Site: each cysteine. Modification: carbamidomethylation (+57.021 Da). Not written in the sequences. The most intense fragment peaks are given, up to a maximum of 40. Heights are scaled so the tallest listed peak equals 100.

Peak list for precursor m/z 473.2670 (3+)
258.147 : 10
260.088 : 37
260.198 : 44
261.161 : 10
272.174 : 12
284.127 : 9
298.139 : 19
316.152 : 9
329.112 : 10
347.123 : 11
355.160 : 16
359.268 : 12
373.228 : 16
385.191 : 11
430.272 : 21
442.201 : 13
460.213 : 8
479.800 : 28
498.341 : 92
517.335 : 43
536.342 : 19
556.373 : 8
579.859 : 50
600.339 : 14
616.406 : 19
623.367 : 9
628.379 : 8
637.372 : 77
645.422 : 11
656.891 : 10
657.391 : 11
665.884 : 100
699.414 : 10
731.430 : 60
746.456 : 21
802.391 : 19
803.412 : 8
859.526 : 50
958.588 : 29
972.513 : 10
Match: SGDSIVKDVSAVLK - 0.99
Calculated mass: 1416.7824 Da
Error: -2.3 ppm
Backbone bonds with an ion: 11 of 13
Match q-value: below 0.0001
Source protein: DofB protein (dofB, Q1D4M7)
Annotation:
- y2, 260.198
- y3, 359.268
- y5, 517.335
- y6, 616.406
- y7, 731.430
- y8, 859.526
- y8^2, 430.272
- y9, 958.588
- y9^2, 479.800
- y10^2, 536.342
- y11^2, 579.859
- y12^2, 637.372
- y13^2, 665.884
- b3, 260.088
- b4, 347.123
- b8, 802.391
- b4-H2O, 329.112
- VSA internal, 258.147
- DSI-H2O internal, 298.139
- DSI internal, 316.152

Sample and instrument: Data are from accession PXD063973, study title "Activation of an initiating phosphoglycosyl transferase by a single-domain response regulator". The analysed material came from Myxococcus xanthus DK 1622. Experimental condition: strain: DK1622 background; material: cells. Digestion was done with trypsin. The instrument was Orbitrap Exploris 480, and the fragmentation method was HCD.